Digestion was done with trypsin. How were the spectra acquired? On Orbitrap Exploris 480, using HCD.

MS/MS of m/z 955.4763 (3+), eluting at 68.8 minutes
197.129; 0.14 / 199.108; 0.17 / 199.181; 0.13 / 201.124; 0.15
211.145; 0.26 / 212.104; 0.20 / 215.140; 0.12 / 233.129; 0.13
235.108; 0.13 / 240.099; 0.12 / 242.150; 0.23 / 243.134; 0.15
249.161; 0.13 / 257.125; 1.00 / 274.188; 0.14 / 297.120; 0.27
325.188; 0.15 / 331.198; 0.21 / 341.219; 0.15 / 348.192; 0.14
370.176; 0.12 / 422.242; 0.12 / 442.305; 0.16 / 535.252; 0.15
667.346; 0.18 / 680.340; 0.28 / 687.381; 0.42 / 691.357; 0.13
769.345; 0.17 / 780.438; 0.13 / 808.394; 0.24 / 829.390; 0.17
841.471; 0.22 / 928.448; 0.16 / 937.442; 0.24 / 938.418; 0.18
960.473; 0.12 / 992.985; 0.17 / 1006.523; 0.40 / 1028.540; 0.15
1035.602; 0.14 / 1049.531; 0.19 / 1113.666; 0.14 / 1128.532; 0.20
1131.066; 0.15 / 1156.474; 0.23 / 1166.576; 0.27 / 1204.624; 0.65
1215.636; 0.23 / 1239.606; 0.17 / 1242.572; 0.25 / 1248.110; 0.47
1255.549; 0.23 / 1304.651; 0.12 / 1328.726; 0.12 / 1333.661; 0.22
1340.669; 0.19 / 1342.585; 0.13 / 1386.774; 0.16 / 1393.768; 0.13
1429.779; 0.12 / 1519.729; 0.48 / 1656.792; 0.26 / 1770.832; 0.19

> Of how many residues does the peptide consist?
25 amino acid residues.

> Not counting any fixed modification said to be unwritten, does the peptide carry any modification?
No, none to report.

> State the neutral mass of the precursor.
(m/z − 1.00728) × 3 = 2863.407 Da.

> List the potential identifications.
GQAIYAYITLNHGEEPTPELYTEVR (very high)

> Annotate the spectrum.
y2+ (274.19) | y5+ (667.35) | y8+ (1006.52) | y10+ (1204.62) | y11+ (1333.66) | y13+ (1519.73) | y14+ (1656.79) | y15+ (1770.83) | y17++ (992.99) | y18++ (1049.53) | y19++ (1131.07) | y20++ (1166.58) | y21++ (1248.11) | y22++ (1304.65) | b3+ (257.13) | y21-NH3++ (1239.61) | b3-NH3+ (240.10) | int AIY (348.19)
Likely interfering peptide: VLQALGSEPIQYAVPVVK, charge 2, m/z 956.05; its peaks: b3+ (341.22) | y4+ (442.31) | y10+ (1113.67) | y13+ (1386.77)